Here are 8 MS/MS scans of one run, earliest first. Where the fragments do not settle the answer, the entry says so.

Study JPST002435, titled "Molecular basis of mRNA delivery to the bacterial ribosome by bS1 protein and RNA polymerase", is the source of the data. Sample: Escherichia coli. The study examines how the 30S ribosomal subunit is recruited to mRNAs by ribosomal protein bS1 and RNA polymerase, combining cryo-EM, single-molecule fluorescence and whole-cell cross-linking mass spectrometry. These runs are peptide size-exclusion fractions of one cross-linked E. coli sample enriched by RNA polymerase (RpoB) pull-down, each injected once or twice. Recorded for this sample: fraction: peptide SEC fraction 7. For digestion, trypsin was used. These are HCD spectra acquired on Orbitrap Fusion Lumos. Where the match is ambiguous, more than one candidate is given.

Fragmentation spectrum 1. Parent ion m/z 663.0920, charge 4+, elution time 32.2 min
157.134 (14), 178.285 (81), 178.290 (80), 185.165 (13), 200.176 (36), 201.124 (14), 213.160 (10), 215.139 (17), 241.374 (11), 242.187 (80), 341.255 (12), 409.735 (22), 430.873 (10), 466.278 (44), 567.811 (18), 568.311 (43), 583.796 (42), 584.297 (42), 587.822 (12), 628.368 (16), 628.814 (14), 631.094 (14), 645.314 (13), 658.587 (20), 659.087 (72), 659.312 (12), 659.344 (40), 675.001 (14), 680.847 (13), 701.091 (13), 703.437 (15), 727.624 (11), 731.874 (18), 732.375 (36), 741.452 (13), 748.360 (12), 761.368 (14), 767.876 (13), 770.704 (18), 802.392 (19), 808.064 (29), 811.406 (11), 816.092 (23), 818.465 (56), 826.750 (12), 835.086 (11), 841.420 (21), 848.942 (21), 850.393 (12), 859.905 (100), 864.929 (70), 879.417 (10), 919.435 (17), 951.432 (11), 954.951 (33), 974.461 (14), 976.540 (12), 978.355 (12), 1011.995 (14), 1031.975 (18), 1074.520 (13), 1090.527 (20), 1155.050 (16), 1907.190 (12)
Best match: KVLESAIANAEHN(-nh3)DGADIDDLKVTK (outside chance); or KVLESAIAN(-nh3)AEHNDGADIDDLKVTK (outside chance)
Matched peaks, taking the likeliest candidate: 859.905 is b17++, 818.465 is y7, 466.278 is y8++, 200.176 is a2, 954.951 is y18++, 808.064 is y23+++, 409.735 is y7++, 658.587 is precursor-H2O++++, 1090.527 is y21++, 802.392 is b16++, 919.435 is y17++, 1155.050 is y22++, 628.368 is b6, 703.437 is y6, 680.847 is b13++, 741.452 is b7, 341.255 is b3, 587.822 is y11++, 835.086 is b24+++

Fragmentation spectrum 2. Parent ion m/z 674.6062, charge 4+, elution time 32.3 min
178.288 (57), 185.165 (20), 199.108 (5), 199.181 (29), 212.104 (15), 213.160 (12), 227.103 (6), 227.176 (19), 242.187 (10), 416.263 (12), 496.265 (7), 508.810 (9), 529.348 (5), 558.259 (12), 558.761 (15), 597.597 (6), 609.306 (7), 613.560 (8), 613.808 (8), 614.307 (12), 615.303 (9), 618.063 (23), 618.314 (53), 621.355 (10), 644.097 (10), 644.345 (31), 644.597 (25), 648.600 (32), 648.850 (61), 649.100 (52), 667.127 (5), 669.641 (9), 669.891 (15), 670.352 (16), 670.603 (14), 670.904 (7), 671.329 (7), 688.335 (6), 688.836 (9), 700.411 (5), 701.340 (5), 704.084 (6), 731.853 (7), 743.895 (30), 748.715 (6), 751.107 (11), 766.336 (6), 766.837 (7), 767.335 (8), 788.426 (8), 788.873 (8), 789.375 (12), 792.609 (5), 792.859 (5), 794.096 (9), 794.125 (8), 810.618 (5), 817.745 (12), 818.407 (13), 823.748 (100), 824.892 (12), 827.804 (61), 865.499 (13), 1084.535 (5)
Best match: ILPELKDDKEISSHDSSTNGLINR(me) (uncertain)
Matched peaks: 823.748 is y22+++, 618.314 is y22++++ isotope, 199.181 is a2, 618.063 is y22++++, 227.176 is b2, 670.352 is precursor-NH3++++, 670.603 is precursor-NH3++++ isotope, 416.263 is y3, 614.307 is y11++, 529.348 is y4, 701.340 is y13++, 700.411 is y6

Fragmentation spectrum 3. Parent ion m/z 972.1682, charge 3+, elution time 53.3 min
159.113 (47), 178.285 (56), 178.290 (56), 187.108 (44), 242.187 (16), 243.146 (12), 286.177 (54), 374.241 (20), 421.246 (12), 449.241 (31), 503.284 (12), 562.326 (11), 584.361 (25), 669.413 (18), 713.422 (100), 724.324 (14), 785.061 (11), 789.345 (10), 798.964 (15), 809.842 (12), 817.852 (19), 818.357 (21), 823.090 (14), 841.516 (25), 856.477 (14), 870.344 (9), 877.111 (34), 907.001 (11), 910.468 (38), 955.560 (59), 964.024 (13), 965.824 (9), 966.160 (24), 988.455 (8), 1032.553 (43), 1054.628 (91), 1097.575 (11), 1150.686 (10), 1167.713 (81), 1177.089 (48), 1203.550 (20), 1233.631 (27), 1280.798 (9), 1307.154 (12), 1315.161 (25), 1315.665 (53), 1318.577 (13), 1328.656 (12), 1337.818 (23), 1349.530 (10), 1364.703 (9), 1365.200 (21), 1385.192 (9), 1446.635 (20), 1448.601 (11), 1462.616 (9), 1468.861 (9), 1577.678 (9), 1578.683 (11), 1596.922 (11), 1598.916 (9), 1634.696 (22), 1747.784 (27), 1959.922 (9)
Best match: SVVYIC(cam)EHNTN(deam)GAMGIIVNKPLENLK (secure)
Elemental formula: C127H208N34O40S2
Theoretical neutral mass: 2913.4729 Da
Error: +3.4 ppm
Source protein: UPF0301 protein YqgE (yqgE, Q8XCW1)
Order taken from the database: S1-V2, C6-E7, G12-A13, P21-L22, N24-K26
Matched peaks: 713.422 is y6, 1054.628 is y9, 1167.713 is y10, 955.560 is y8, 286.177 is b3, 1315.665 is y23++ isotope, 1177.089 is y21++, 159.113 is a2, 187.108 is b2, 1032.553 is y19++, 877.111 is y23+++, 449.241 is b4, 1747.784 is b16, 1233.631 is y22++, 841.516 is y7, 1315.161 is y23++, 584.361 is y10++, 966.160 is precursor-H2O+++, 1337.818 is y12, 1634.696 is b15, 1365.200 is y24++ isotope, 818.357 is b15++ isotope, 1203.550 is b10, 1446.635 is b13, 374.241 is y3, 817.852 is b15++, 669.413 is y12++, 242.187 is y2-H2O, 798.964 is y15++, 856.477 is y16++, 964.024 is y18++, 1318.577 is b11, 243.146 is NK internal, 421.246 is a4, 503.284 is y4, 907.001 is y17++, 1578.683 is b14 isotope, 562.326 is b5, 1596.922 is y15, 1150.686 is y10-NH3, 789.345 is b14++, 1959.922 is b18, 1280.798 is y11, 1364.703 is y24++, 1577.678 is b14, 1468.861 is y13, 988.455 is b8

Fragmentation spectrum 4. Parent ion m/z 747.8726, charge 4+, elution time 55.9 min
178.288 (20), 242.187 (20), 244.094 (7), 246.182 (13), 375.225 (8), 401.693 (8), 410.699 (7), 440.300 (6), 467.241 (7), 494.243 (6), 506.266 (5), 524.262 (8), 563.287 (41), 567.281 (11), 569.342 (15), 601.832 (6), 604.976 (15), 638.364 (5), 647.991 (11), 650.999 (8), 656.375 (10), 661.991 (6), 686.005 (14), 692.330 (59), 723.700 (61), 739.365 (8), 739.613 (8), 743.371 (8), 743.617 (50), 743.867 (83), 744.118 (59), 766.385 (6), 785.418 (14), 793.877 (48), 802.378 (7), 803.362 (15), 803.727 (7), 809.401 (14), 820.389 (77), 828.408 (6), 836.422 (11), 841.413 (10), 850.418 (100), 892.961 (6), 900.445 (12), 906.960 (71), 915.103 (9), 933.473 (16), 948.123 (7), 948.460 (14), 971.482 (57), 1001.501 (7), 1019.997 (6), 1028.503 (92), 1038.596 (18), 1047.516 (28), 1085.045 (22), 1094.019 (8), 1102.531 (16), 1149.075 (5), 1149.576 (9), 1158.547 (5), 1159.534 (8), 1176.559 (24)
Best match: RAVIESEN(deam)SAERDQLLENLQEGMEVK (secure)
Elemental formula: C123H206N36O48S
Theoretical neutral mass: 2987.4506 Da
Error: +3.6 ppm
Source protein: Small ribosomal subunit protein bS1 (rpsA, P0AG69)
Order taken from the database: R1-I4, A10-Q14
Matched peaks: 850.418 is b15++, 1028.503 is b18++, 743.867 is precursor-NH3++++ isotope, 820.389 is y7, 906.960 is b16++, 723.700 is b19+++, 744.118 is precursor-NH3++++ 2nd isotope, 692.330 is y6, 971.482 is b17++, 743.617 is precursor-NH3++++, 793.877 is b14++, 563.287 is y5, 1047.516 is y9, 1176.559 is y10, 1085.045 is b19++, 933.473 is y8, 1102.531 is y19++, 803.362 is y7-NH3, 604.976 is b16+++, 569.342 is b5, 948.460 is b25+++ isotope, 785.418 is b7, 809.401 is b21+++, 686.005 is b18+++, 246.182 is y2, 900.445 is b8, 647.991 is b17+++, 567.281 is b15+++, 656.375 is b6, 841.413 is b15-H2O++, 915.103 is b24+++, 1149.576 is b20++ isotope, 401.693 is y7-H2O++, 1159.534 is y10-NH3, 743.371 is precursor-H2O++++, 375.225 is y3, 1094.019 is y19-NH3++, 524.262 is y9++, 467.241 is y8++, 410.699 is y7++, 948.123 is b25+++, 802.378 is y7-H2O, 244.094 is DQ internal, 1001.501 is y17++, 440.300 is b4, 494.243 is b9++, 828.408 is b22+++, 1019.997 is b18-NH3++, 766.385 is b20+++, 1158.547 is y10-H2O, 506.266 is y4, 1149.075 is b20++, 638.364 is b6-H2O

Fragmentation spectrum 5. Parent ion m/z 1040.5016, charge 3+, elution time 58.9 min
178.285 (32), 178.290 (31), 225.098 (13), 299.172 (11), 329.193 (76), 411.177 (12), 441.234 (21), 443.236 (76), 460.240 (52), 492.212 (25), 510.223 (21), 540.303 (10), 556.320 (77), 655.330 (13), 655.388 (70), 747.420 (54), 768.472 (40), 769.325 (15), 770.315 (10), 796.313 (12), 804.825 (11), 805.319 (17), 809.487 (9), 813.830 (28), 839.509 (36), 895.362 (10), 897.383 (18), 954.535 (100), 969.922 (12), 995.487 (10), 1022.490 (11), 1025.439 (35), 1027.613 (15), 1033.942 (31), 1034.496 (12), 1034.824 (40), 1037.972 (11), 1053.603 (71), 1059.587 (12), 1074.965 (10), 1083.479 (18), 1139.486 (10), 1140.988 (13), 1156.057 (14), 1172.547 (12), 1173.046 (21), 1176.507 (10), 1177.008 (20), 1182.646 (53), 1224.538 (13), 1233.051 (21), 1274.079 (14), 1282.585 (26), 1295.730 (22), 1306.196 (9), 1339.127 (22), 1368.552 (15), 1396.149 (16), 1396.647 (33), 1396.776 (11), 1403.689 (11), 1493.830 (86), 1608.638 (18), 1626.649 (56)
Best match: SHWSE(me)QQQNNDNGSPTLEVDALVLNPGR (probable)
Elemental formula: C131H203N41O48
Theoretical neutral mass: 3118.4704 Da
Error: +4.0 ppm
Source protein: Transcriptional regulatory protein CpxR (cpxR, P0AE89)
Order taken from the database: S1-H2, S4-Q6, N10-D11, N12-G13, P26-R28
Matched peaks: 954.535 is y9, 1493.830 is y14, 556.320 is y5, 443.236 is y4, 329.193 is y3, 1053.603 is y10, 655.388 is y6, 1626.649 is b14, 747.420 is y14++, 1182.646 is y11, 1034.824 is precursor-NH3+++, 768.472 is y7, 839.509 is y8, 1025.439 is b8, 1396.647 is b25++ isotope, 1033.942 is b18++, 813.830 is b14++, 1282.585 is b23++, 1339.127 is b24++, 1295.730 is y12, 1233.051 is b22++, 441.234 is PTLE internal, 1177.008 is b21++ isotope, 1608.638 is b14-H2O, 897.383 is b7, 1083.479 is b19++, 805.319 is b14-NH3++, 1396.149 is b25++, 1368.552 is b11, 769.325 is b6, 1274.079 is b23-NH3++, 655.330 is PTLEVD internal, 1224.538 is b22-NH3++, 225.098 is b2, 1140.988 is b20++, 1034.496 is precursor-H2O+++, 411.177 is b3, 1396.776 is y13, 804.825 is b14-H2O++, 540.303 is PTLEV internal, 1139.486 is b9, 770.315 is b13++, 1176.507 is b21++, 1074.965 is b19-NH3++

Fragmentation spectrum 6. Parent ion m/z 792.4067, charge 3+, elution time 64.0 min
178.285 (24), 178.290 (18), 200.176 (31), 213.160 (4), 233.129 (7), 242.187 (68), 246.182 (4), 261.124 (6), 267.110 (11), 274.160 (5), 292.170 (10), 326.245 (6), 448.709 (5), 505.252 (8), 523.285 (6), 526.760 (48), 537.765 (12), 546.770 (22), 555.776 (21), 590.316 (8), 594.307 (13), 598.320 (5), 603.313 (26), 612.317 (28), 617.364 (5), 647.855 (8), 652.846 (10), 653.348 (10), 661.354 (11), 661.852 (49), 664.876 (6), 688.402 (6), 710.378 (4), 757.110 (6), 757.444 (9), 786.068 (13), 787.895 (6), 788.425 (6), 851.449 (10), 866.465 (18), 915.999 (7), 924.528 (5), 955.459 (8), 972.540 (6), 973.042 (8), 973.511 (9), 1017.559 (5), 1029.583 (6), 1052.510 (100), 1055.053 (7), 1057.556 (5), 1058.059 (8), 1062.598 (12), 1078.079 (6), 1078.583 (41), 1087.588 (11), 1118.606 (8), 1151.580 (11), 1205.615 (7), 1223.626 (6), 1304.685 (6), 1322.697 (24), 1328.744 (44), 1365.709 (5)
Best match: EHTLFMHLTLVPYMAASGEVK picked at isotope +1 (secure)
Elemental formula: C108H168N26O30S2
Theoretical neutral mass: 2373.1861 Da
Source protein: CTP synthase (pyrG, P0A7E7)
Order taken from the database: E1-H2, T3-H7, Y13-M14, A16-E19, V20-K21
Matched peaks: 1052.510 is y10, 661.852 is b11++, 526.760 is y10++, 612.317 is b10++, 603.313 is b10-H2O++, 1322.697 is b11, 546.770 is b9-H2O++, 555.776 is b9++, 786.068 is precursor-H2O+++, 267.110 is b2, 1151.580 is y11, 661.354 is y7, 653.348 is b11-H2O++ isotope, 652.846 is b11-H2O++, 590.316 is y6, 505.252 is b8++, 955.459 is y9, 1205.615 is b10-H2O, 233.129 is PY-CO internal, 1304.685 is b11-H2O, 1223.626 is b10, 261.124 is PY internal, 1365.709 is y13, 448.709 is b7++, 213.160 is LV internal, 246.182 is y2, 710.378 is b12++

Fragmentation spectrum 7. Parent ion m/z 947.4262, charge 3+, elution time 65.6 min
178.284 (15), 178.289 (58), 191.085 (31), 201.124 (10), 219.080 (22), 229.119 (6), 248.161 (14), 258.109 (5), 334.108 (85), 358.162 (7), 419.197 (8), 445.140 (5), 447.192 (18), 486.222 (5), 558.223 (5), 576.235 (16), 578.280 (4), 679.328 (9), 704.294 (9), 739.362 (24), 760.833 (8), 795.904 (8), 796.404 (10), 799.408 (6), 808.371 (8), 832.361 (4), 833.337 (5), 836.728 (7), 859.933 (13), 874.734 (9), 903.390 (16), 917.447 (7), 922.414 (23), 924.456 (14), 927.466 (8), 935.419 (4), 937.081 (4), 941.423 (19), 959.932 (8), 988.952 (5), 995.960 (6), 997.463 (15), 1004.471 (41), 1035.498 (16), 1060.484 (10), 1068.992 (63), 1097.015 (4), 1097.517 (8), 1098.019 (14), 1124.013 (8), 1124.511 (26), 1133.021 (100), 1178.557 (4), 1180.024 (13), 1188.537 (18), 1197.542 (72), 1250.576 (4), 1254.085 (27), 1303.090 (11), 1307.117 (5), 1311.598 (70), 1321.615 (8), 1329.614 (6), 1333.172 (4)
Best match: SMDLEQEC(cam)EQLRE(me)E(me)LNETNSETK (probable); or SMDLEQEC(cam)EQLR(me)EE(me)LNETNSETK (outside chance)
Elemental formula: C113H186N32O49S2
Theoretical neutral mass: 2839.2488 Da
Error: +2.8 ppm
Source protein: DNA-directed RNA polymerase subunit beta' (rpoC, P0A8T8)
Order taken from the database: S1-M2, N19-E21, T22-K23
Matched peaks, taking the likeliest candidate: 1133.021 is y18++, 334.108 is b3, 1197.542 is y19++, 1311.598 is y21++, 1068.992 is y17++, 1004.471 is y16++, 191.085 is a2, 1254.085 is y20++, 1124.511 is y18-NH3++, 739.362 is y12++, 922.414 is y8, 219.080 is b2, 941.423 is precursor-H2O+++, 1188.537 is y19-H2O++, 447.192 is b4, 1035.498 is y9, 576.235 is b5, 903.390 is b14++, 924.456 is y15++, 248.161 is y2, 1180.024 is b19-H2O++, 859.933 is y14++, 1303.090 is y21-NH3++, 796.404 is y13++ isotope, 201.124 is DL-CO internal, 1060.484 is y17-NH3++, 874.734 is y21+++, 679.328 is y6, 704.294 is b6, 959.932 is b15++, 808.371 is y7, 795.904 is y13++, 419.197 is a4, 1321.615 is y11, 1124.013 is y18-H2O++, 358.162 is DLE internal, 995.960 is y16-NH3++, 229.119 is DL internal, 486.222 is DLEQ internal, 558.223 is b5-H2O, 258.109 is EQ internal, 833.337 is b7, 1178.557 is y10, 578.280 is y5

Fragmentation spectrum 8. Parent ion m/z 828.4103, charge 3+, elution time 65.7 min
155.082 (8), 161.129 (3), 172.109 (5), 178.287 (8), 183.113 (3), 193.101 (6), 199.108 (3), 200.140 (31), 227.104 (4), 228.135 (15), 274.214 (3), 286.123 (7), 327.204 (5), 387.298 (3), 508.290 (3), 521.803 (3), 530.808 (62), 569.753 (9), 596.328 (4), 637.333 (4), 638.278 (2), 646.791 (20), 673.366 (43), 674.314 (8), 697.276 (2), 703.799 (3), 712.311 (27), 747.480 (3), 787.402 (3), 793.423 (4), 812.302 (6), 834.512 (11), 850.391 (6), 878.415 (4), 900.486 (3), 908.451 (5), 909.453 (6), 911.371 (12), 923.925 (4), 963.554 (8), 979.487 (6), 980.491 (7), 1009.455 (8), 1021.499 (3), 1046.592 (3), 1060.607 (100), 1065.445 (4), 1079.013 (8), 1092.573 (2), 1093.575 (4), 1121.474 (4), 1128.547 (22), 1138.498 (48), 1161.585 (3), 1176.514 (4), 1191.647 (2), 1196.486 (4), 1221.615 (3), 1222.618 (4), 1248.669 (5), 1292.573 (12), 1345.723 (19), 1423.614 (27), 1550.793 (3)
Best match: not identified